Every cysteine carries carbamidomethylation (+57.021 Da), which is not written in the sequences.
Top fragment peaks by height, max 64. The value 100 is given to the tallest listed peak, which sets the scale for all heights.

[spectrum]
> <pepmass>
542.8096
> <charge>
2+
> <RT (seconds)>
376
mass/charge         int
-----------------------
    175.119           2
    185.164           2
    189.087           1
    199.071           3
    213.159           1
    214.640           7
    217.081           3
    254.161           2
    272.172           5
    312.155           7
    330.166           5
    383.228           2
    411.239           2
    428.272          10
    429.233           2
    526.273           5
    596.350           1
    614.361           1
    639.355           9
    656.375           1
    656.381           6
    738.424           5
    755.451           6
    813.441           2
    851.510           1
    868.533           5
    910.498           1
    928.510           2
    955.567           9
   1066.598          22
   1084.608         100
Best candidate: ESLVIDRPR [possible, 50%] / ESLVLDRPR [possible, 50%]
Leucine and isoleucine cannot be told apart here.
Assigned peaks (top candidate): y1 (175.119), a2 (189.087), b2-H2O (199.071), b2 (217.081), y2-H2O (254.161), y2 (272.172), b3-H2O (312.155), b3 (330.166), y3 (428.272), b4 (429.233), y4-NH3 (526.273), y5-NH3 (639.355), y5 (656.381), y6-NH3 (738.424), y6 (755.451), b7 (813.441), y7-NH3 (851.510), y7 (868.533), b8 (910.498), y8 (955.567), prec (1084.608)

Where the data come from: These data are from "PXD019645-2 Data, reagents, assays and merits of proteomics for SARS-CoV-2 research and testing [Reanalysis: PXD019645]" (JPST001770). Proteins were proteolysed with trypsin. Source instrument: Orbitrap Fusion Lumos.